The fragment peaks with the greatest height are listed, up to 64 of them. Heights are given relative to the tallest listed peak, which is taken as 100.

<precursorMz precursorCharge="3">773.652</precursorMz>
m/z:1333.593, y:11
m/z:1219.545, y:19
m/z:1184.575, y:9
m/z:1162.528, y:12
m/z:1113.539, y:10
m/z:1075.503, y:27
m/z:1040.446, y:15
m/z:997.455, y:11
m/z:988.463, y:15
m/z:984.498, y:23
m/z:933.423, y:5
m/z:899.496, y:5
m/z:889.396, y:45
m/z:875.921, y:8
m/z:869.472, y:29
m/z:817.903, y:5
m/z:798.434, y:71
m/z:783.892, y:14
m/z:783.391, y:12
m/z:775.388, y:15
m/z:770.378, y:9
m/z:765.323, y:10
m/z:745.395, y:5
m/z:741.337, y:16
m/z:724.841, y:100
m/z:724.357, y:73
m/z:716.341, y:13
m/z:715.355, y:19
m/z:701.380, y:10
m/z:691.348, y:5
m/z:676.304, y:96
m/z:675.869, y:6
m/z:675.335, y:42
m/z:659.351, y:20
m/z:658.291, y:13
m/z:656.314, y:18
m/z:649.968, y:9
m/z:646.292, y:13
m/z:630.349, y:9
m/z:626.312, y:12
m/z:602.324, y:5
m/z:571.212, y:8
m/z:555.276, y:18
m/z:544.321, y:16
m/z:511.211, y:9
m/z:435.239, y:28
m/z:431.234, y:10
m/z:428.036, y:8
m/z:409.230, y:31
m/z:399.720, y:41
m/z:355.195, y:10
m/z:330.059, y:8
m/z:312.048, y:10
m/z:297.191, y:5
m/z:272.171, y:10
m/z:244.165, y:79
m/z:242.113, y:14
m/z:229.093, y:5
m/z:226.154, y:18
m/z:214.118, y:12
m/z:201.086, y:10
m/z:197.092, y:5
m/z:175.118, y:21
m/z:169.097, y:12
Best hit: ASTDNS[+79.9663]PSS[+79.9663]KAEDAPAKEEPK
Posterior probability: 70%
Could also be: ASTDNS[+79.9663]PS[+79.9663]SKAEDAPAKEEPK (prob. 15%); AS[+79.9663]TDNSPSS[+79.9663]KAEDAPAKEEPK (prob. 5%)
Measured neutral mass: 2317.934 Da
Labelled peaks (best match):
226.154: y2-H2O
242.113: b3-H2O
244.165: y2
297.191: PAK internal
355.195: y3-H2O
399.720: y7²⁺
435.239: y8²⁺
555.276: PAKEE internal
630.349: y5
691.348: y13-H3PO4²⁺
701.380: y6
783.391: y15-H3PO4²⁺
783.892: y15-H3PO4²⁺ iso1
798.434: y7
869.472: y8
984.498: y9
1113.539: y10
1184.575: y11

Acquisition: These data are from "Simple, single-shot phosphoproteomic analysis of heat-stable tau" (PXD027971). Species in the dataset: Macaca mulatta and Rattus norvegicus. Conditions of this sample: material: dorsolateral prefrontal cortex; time: 25.3 years of age; age group: aged; extract: heat-stable fraction, TiO2 phosphopeptide enrichment. Digested with trypsin. The peptides were measured on Q Exactive.